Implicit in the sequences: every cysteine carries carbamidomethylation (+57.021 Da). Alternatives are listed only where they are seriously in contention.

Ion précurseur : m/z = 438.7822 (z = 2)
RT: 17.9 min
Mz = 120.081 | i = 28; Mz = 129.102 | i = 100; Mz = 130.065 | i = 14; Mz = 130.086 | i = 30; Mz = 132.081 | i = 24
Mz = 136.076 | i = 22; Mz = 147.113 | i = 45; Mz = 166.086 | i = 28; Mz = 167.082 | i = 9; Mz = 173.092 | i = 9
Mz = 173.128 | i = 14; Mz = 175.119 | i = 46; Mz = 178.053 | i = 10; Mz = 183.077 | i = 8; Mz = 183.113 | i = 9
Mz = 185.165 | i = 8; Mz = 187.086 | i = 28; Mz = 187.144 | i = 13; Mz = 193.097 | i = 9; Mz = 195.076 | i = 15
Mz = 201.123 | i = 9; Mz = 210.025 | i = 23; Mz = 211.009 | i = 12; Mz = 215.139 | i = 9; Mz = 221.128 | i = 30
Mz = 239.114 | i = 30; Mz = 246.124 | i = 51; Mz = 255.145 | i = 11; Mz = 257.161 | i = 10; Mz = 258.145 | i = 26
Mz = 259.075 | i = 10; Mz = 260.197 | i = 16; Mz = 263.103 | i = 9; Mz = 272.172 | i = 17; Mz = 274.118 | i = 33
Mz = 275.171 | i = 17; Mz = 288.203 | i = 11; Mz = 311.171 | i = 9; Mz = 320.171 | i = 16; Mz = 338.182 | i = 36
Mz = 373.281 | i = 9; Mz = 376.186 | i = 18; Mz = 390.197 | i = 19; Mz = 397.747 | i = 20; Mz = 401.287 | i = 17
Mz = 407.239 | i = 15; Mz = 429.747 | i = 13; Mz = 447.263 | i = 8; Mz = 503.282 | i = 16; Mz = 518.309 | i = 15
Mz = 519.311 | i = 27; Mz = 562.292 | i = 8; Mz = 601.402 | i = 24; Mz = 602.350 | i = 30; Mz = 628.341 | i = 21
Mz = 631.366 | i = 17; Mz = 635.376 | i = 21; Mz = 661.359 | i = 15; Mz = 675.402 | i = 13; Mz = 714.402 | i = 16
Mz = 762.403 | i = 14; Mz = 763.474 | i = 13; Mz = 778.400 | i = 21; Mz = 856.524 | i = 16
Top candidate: LKDFLIK, highly likely, 90%
PTMs: none
Formula: C43H73N9O10
Calculated mass: 875.5480 Da
Mass error: +2.1 ppm
Bond coverage: 5 of 6
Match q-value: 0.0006
From protein: DNA polymerase subunit gamma-2 (POLG2, Q9UHN1)
Organism: Homo sapiens
Marked peaks: 129.102 y1-H2O | 147.113 y1 | 130.086 y1-NH3 | 120.081 immonium F | 635.376 y5 | 260.197 y2 | 763.474 y6 | 373.281 y3

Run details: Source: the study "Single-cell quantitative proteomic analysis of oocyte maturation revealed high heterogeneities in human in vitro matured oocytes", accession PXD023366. The biological source of the sample is Homo sapiens. The sample: material: oocyte (single cell); time: metaphase II; treatment: in vivo maturation. Enzyme used for proteolysis: trypsin. Spectra were acquired by HCD fragmentation; the instrument was Q Exactive HF.